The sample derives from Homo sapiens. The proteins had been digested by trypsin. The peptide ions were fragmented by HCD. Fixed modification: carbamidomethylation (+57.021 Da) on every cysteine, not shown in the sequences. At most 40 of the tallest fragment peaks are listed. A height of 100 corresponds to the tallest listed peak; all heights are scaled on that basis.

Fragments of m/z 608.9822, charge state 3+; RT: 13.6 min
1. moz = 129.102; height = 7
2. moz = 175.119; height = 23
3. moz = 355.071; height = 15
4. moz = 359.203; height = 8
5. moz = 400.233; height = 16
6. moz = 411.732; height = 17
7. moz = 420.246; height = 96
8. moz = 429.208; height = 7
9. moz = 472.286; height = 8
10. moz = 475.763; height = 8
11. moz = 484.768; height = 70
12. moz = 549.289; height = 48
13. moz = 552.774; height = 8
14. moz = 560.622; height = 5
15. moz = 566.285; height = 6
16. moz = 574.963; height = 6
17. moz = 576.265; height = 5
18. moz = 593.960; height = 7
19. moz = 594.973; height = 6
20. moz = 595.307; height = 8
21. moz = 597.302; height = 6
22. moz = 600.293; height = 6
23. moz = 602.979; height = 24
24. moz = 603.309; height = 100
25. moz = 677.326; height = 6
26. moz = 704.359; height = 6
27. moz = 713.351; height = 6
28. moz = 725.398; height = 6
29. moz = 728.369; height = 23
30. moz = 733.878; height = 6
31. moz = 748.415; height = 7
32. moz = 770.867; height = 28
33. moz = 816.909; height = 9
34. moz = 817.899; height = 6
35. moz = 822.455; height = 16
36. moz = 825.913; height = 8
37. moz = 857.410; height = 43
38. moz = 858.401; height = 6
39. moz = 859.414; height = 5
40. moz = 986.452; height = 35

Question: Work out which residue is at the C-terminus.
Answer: Arginine, R.

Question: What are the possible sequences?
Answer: KRDQAEEEPNRIPSR
ID confidence: 99%

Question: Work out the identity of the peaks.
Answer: y1+ 175.119; y3+ 359.203; b3+ 400.233; y7-NH3++ 411.732; y7++ 420.246; b7++ 429.208; y4+ 472.286; y8-H2O++ 475.763; y8++ 484.768; y9++ 549.289; y14+++ 566.285; precursor-H2O+++ 602.979; precursor-NH3+++ 603.309; b11++ 677.326; y12++ 713.351; y6-NH3+ 725.398; b6+ 728.369; y13++ 770.867; b14-H2O++ 816.909; y7-NH3+ 822.455; b14++ 825.913; b7+ 857.410; b8+ 986.452